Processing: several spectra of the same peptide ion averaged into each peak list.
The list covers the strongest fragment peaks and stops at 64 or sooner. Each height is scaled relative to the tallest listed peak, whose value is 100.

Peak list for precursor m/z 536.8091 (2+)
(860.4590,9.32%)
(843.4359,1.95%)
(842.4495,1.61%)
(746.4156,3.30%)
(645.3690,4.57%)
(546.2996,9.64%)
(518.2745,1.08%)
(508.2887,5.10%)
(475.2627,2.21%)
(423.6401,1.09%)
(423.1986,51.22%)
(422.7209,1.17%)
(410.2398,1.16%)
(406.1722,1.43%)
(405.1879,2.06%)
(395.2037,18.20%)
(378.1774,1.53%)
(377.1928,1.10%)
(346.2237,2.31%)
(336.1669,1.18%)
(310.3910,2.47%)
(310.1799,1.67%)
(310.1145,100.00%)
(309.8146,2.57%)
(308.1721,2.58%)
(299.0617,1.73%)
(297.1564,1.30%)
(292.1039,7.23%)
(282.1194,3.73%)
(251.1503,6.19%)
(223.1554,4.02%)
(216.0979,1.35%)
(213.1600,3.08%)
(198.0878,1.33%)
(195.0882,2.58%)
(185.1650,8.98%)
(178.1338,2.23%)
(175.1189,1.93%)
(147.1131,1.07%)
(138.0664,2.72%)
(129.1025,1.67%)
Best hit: LVNTVATQAR
Assignment confidence: 0.99
Next best: none
PTMs: none; Formula: C45H81N15O15; Matched intensity: 18%; Protein match: Protease HtpX (htpX, P23894); Protein's organism: Escherichia coli; Order not shown by the fragments: L1-V2, T7-A9
Fragment matches: y(1) (175.12), a(2) (185.17), b(2) (213.16), b(3)-NH3 (310.18), b(4)-H2O (410.24), y(4) (475.26), y(5) (546.30), y(6) (645.37), y(7) (746.42), y(8)-H2O (842.45), y(8)-NH3 (843.44), y(8) (860.46)

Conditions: Sample organism: Escherichia coli. Note that fragmentation was by HCD.